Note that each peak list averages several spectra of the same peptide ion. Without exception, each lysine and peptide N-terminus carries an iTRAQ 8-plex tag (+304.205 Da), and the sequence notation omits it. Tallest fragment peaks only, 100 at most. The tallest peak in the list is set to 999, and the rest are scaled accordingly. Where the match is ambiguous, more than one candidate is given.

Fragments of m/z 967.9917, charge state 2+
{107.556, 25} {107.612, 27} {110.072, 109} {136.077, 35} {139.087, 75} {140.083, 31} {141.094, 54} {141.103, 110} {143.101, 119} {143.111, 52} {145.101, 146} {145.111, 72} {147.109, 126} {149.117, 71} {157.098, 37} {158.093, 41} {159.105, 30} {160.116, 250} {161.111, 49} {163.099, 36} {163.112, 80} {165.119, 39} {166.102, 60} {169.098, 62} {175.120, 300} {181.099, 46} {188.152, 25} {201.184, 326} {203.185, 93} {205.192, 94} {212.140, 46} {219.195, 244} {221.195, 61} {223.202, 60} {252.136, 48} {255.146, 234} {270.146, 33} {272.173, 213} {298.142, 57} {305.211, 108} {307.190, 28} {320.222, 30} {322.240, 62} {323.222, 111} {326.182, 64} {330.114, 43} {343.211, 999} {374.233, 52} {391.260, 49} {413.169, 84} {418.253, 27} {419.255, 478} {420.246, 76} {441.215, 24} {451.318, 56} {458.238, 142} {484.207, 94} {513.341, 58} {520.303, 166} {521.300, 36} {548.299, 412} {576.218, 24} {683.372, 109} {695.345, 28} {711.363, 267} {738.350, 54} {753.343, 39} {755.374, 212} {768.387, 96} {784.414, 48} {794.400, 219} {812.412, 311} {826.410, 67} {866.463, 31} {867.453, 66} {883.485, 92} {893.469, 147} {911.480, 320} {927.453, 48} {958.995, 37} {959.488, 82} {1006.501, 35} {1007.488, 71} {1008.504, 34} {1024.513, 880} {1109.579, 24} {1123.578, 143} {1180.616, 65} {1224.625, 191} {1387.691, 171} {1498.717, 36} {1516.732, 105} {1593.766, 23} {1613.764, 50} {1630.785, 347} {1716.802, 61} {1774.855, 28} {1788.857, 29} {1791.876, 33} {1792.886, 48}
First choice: NEYTVPTAPAEDAPR (prob. 99%)
Modifications: only the fixed ones; Molecular formula: C77[13C]7H131N22[15N]O29; Matched intensity: 66%; Bond coverage: 12 of 14; Source protein: Biosynthetic arginine decarboxylase (speA, P21170); Organism: Escherichia coli
Fragment matches:
- 175.120: y1
- 272.173: y2
- 343.211: y3
- 458.238: y4
- 755.374: y7
- 826.410: y8
- 927.453: y9
- 1024.513: y10
- 1123.578: y11
- 1224.625: y12
- 1387.691: y13
- 1516.732: y14
- 419.255: b1
- 548.299: b2
- 711.363: b3
- 812.412: b4
- 911.480: b5
- 1109.579: b7
- 1180.616: b8
- 158.093: y1-NH3
- 255.146: y2-NH3
- 326.182: y3-NH3
- 441.215: y4-NH3
- 738.350: y7-NH3
- 1006.501: y10-H2O
- 1007.488: y10-NH3
- 1498.717: y14-H2O
- 794.400: b4-H2O
- 893.469: b5-H2O
- 391.260: a1
- 520.303: a2
- 683.372: a3
- 784.414: a4
- 883.485: a5
- 958.995: precursor-H2O^2
- 959.488: precursor-NH3^2
- 141.103: internal AP-CO
- 169.098: internal AP
- 252.136: internal PTA-H2O
- 270.146: internal PTA
- 298.142: internal PAE
- 413.169: internal PAED
- 484.207: internal PAEDA
- 136.077: imm Y
- 305.211: intact tag
- 521.300: a2 13C
- 1008.504: y10-NH3 13C

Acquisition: The sample under study is from Escherichia coli. Precursors were fragmented using HCD.